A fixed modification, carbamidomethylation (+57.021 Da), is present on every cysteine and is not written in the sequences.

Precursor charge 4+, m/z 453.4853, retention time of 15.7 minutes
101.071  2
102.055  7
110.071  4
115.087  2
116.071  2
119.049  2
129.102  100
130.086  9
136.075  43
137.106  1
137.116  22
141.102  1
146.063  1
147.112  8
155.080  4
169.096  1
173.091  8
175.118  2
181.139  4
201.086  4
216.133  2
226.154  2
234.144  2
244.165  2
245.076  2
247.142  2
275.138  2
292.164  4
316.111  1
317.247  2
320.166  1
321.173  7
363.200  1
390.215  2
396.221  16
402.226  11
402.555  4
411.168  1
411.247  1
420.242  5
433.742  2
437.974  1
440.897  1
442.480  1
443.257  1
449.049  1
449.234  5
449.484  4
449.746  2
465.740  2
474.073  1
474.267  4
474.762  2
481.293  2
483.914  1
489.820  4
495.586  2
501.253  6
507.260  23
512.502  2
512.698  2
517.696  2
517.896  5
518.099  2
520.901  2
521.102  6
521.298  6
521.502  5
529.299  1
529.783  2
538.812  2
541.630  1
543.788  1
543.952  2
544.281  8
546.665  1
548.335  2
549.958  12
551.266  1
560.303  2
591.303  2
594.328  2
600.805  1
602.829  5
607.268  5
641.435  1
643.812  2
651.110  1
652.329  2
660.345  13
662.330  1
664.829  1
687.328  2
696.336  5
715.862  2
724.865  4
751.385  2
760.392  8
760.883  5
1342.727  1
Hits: {"YKAEDEKQRDKVSSK": "99%"}
Formula: C76H127N23O28; Calculated monoisotopic mass: 1809.9221 Da; Precursor error: -5.5 ppm; Matched intensity: 61%; Bond coverage: 11 of 14; Taxon: Homo sapiens; Precursor neutral mass: 1809.912 Da
Interpreted peaks:
immonium Q: 101.071
immonium E: 102.055
y1-18: 129.102
y1-17: 130.086
immonium Y: 136.075
y1: 147.112
y2-18: 216.133
y2: 234.144
b2-17: 275.138
b2: 292.164
AED internal: 316.111
y3: 321.173
b3: 363.200
y10(3+): 402.226
y4: 420.242
p-17(4+): 449.234
p-17(4+) M+1: 449.484
y8(2+): 474.267
y13(3+): 507.260
y9-18(2+): 529.299
y5: 548.335
y14(3+): 549.958
y10-17(2+): 594.328
y10(2+): 602.829
b5: 607.268
y11(2+): 660.345
b11-18(2+): 687.328
b11(2+): 696.336
y12-18(2+): 715.862
y12(2+): 724.865
y13-18(2+): 751.385
y13(2+): 760.392

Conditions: Derived from Homo sapiens. Experimental condition: material: cell lysate; method: SILAC, Q Exactive; silac pair: MCF-10A vs MCF-7. Digested with trypsin. Fragmentation mode: HCD.